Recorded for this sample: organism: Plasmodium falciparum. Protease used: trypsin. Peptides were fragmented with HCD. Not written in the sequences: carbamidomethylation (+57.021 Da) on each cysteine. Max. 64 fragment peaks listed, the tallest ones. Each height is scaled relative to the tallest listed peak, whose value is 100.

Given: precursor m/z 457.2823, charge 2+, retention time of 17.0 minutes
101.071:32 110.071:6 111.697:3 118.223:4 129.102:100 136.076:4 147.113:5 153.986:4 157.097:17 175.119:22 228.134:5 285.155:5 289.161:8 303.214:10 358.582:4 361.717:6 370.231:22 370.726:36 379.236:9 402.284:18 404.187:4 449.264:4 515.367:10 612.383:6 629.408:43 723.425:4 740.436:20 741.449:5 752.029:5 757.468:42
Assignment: GVQNIVKR
Posterior probability: 99%
Modifications: none | Formula: C39H72N14O11 | Bond coverage: 6 of 7 | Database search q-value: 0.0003 | Precursor neutral mass: 912.550 Da
Fragment annotation:
immonium Q 101.071
a2 129.102
b2 157.097
y1 175.119
internal VQ 228.134
b3 285.155
y2 303.214
b7-NH3^2 361.717
b7^2 370.231
y6-NH3^2 370.726
y6^2 379.236
y3 402.284
y4 515.367
y5-NH3 612.383
y5 629.408
y6-NH3 740.436
y6 757.468